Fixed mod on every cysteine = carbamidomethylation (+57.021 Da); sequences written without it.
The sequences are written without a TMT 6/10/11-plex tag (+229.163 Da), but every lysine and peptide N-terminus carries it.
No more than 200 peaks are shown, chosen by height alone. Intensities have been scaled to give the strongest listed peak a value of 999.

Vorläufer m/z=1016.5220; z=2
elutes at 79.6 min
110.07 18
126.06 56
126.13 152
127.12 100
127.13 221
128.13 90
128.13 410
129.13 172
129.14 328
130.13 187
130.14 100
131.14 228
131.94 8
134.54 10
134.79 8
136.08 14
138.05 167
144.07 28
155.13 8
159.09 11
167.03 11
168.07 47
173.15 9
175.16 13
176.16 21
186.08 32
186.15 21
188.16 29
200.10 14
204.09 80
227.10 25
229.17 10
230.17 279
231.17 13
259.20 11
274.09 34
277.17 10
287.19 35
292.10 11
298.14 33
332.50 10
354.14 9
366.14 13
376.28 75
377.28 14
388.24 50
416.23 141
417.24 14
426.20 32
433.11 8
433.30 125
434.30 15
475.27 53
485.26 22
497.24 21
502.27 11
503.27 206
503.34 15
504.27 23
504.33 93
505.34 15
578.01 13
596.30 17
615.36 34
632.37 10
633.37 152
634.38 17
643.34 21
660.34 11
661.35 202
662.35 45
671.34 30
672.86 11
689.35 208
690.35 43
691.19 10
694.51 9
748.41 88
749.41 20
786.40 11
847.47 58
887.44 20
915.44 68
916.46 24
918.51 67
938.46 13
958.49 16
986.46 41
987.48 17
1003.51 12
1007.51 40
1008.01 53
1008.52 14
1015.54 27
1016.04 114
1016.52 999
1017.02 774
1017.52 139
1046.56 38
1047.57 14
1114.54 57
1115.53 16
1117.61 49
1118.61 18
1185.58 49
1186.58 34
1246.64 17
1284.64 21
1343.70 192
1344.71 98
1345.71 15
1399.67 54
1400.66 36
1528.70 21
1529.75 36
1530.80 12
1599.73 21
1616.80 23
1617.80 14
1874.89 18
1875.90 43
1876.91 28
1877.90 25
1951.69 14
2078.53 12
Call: GESWPEAQAVDEAGK 99%
Theoretical neutral mass: 2031.0315 Da; Mass error: -1.0 ppm; Matched intensity: 85%; Cleavages seen: 14 of 14; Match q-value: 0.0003; Neutral mass: 2031.029 Da
Fragment matches: 376.28 (y1), 433.30 (y2), 504.33 (y3), 633.37 (y4), 748.41 (y5), 847.47 (y6), 918.51 (y7), 1046.56 (y8), 1117.61 (y9), 1246.64 (y10), 1343.70 (y11), 1616.80 (y13), 287.19 (b1), 416.23 (b2), 503.27 (b3), 689.35 (b4), 786.40 (b5), 915.44 (b6), 986.46 (b7), 1114.54 (b8), 1185.58 (b9), 1284.64 (b10), 1399.67 (b11), 1528.70 (b12), 1599.73 (b13), 615.36 (y4-H2O), 485.26 (b3-H2O), 671.34 (b4-H2O), 259.20 (a1), 388.24 (a2), 475.27 (a3), 661.35 (a4), 887.44 (a6), 1007.51 (p-H2O++), 1016.52 (p++), 200.10 (int(AQ)), 227.10 (int(PE)), 298.14 (int(PEA)), 426.20 (int(PEAQ)), 497.24 (int(PEAQA)), 596.30 (int(PEAQAV)), 159.09 (Imm-W), 230.17 (cleaved tag), 126.13 (reporter), 127.12 (reporter), 127.13 (reporter), 128.13 (reporter), 128.13 (reporter), 129.13 (reporter), 129.14 (reporter), 130.13 (reporter), 130.14 (reporter), 131.14 (reporter), 231.17 (cleaved tag M+1), 417.24 (b2 M+1), 434.30 (y2 M+1), 504.27 (b3 M+1), 505.34 (y3 M+1), 634.38 (y4 M+1), 662.35 (a4 M+1), 690.35 (b4 M+1), 749.41 (y5 M+1), 1008.01 (p-H2O++ M+1), 1008.52 (p-H2O++ M+2), 1017.02 (p++ M+1), 1017.52 (p++ M+2), 1047.57 (y8 M+1), 1118.61 (y9 M+1), 1186.58 (b9 M+1), 1344.71 (y11 M+1), 1345.71 (y11 M+2), 1400.66 (b11 M+1), 1617.80 (y13 M+1)

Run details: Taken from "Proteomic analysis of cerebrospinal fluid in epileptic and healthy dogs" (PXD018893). The sample originates from Canis lupus familiaris. Cerebrospinal fluid proteomes of healthy dogs, dogs with idiopathic epilepsy with or without antiepileptic medication, and dogs with seizures due to structural brain abnormalities were compared. Individual samples were TMT-labelled and multiplexed with a pooled internal standard. Sample conditions: material: cerebrospinal fluid. For digestion, trypsin was used. The mass spectrometer used for acquisition was Q Exactive Plus.